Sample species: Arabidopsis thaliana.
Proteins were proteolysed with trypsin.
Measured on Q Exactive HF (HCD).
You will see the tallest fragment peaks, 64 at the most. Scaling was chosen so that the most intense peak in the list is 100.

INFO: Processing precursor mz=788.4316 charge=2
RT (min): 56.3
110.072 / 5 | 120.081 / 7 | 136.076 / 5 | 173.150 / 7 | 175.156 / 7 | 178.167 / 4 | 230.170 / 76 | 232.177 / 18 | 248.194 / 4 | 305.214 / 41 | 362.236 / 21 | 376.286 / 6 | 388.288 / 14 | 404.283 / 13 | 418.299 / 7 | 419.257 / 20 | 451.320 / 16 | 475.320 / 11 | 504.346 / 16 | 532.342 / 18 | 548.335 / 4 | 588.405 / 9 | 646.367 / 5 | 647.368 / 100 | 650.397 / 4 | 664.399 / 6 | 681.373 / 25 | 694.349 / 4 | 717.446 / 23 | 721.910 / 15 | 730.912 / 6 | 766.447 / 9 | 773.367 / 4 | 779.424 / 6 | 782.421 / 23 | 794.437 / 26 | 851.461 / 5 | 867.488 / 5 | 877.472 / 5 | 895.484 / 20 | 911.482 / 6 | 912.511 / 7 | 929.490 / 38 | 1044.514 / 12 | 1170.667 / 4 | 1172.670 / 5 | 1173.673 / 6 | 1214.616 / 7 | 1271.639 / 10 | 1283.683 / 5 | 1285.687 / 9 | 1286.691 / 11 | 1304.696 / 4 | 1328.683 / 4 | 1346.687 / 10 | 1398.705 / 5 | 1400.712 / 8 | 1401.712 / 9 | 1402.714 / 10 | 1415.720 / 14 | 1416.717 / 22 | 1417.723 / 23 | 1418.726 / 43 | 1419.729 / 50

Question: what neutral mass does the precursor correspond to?
From (m/z − 1.00728) × 2 we get 1574.849 Da.

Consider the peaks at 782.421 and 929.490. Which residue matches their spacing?
A difference of 147.069 is observed; it matches phenylalanine (F), residue mass 147.068.

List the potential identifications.
[TMTpro]-GGLDFTK[TMTpro]DD (confidence 99%)

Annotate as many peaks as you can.
b4: 647.368
intact tag: 305.214
y5: 929.490
b5: 794.437
y3: 681.373
y4: 782.421
b1: 362.236
b2: 419.257
b6: 895.484
b3: 532.342
a3: 504.346
b8 2+: 721.910
y6: 1044.514
a5: 766.447
imm. F: 120.081
y8: 1214.616
b7 2+: 664.399
y5-H2O: 911.482
precursor-H2O 2+: 779.424
a6: 867.488
b6-H2O: 877.472

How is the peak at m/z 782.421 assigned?
The identity of the m/z 782.421 peak is y4: the last 4 residues (TKDD), charge 1+.

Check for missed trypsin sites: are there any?
It contains 1, located after K7.

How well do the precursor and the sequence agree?
Calculated m/z: 788.4291; error: +3.1 ppm.

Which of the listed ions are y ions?
y3, y4, y5, y6 and y8.